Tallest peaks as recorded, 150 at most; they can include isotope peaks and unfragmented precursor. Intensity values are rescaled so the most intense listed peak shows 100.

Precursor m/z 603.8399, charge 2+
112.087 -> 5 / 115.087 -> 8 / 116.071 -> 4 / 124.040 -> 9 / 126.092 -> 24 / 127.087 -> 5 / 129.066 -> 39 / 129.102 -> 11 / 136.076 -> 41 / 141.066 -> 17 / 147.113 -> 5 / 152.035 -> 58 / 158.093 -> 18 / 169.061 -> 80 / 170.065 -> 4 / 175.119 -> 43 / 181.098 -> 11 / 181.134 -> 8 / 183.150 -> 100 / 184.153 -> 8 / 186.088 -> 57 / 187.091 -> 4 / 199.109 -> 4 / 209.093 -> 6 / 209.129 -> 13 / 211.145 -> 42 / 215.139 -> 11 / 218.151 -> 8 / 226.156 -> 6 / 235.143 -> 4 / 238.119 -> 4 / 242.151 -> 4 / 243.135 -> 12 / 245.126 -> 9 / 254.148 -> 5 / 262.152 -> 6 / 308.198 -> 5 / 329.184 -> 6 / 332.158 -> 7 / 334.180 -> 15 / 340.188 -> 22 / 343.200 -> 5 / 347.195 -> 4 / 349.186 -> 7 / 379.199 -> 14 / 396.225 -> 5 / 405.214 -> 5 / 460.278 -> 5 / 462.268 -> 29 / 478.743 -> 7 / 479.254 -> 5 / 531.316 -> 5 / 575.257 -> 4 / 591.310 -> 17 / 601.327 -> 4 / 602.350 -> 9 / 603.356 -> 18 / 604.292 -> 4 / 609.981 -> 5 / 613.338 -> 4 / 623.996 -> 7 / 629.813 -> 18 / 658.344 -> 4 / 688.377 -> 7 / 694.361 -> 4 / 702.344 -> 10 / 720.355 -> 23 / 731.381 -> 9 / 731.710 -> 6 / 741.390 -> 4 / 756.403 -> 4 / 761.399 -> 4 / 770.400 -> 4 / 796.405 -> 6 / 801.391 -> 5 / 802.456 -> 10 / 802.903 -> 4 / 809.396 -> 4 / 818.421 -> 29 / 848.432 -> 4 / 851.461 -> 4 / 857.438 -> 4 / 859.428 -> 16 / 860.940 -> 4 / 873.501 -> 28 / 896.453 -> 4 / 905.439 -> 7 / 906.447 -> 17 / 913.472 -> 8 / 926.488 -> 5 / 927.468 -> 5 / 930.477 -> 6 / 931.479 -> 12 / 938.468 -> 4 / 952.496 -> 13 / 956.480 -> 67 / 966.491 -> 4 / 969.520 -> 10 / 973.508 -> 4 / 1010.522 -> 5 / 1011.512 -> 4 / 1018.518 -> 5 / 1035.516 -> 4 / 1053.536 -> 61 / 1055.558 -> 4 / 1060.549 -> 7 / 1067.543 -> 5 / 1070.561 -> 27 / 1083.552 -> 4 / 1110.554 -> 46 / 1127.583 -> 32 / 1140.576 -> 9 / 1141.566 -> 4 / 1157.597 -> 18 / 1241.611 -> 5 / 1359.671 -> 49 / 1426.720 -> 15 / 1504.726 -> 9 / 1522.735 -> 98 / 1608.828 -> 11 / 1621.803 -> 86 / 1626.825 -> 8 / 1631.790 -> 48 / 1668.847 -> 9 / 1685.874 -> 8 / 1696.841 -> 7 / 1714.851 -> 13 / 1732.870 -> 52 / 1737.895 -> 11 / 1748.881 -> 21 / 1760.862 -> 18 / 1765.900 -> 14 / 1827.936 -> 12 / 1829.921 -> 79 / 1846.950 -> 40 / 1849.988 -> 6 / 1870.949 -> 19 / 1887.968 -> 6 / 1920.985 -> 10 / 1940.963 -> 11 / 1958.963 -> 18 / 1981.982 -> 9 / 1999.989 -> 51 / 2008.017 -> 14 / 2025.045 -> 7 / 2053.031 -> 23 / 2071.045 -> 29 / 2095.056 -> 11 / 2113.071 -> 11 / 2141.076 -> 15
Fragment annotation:
y1 147.11
y2 218.15
y3 347.20
y4 460.28
y5 531.32
y8 802.46
y9 873.50
b2 334.18
b3 405.21
b10 1060.55
y1-H2O 129.10
y3-H2O 329.18
b6-H2O 658.34
immonium K(ac)-NH3 126.09
immonium Y 136.08
Leading candidate: YK(+42.01)ASIAALEAK
Match probability: 0.30
Precursor neutral mass: 1205.665 Da

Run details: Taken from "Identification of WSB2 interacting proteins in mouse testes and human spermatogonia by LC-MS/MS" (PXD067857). Organisms in this study: Homo sapiens and Mus musculus. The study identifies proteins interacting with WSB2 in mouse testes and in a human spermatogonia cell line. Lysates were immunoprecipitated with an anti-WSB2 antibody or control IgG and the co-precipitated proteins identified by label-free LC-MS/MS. Conditions of this sample: material: testis lysate; treatment: anti-WSB2 pull-down. Protein cleavage by trypsin. Spectra from Orbitrap Fusion Lumos. Fragment m/z values are singly charged equivalents where a charge could be assigned, and as recorded otherwise.